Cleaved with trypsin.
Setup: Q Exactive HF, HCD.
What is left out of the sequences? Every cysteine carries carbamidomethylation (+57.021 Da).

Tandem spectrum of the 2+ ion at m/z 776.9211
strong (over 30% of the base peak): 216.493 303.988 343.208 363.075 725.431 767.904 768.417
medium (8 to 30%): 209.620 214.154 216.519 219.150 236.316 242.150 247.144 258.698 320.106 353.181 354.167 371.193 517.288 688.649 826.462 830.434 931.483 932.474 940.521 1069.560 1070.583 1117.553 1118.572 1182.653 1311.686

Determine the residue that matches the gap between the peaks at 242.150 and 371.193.
Here the gap is 129.043, a match for glutamate (E) with its residue mass of 129.043.

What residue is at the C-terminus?
Arginine [R].

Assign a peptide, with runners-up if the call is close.
- QLEIENTPVSVPAR	99%

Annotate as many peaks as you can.
a2 214.154 | b2 242.150 | y3 343.208 | b3-H2O 353.181 | b3-NH3 354.167 | b3 371.193 | y7 725.431 | parent-NH3++ 768.417 | y9 940.521 | y10 1069.560 | y11 1182.653 | y12 1311.686

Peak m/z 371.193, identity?
At m/z 371.193: b3, corresponding to the first 3 residues (QLE), charge 1+.

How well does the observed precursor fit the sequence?
Using the theoretical m/z of 776.9201, one obtains an error of +1.3 ppm.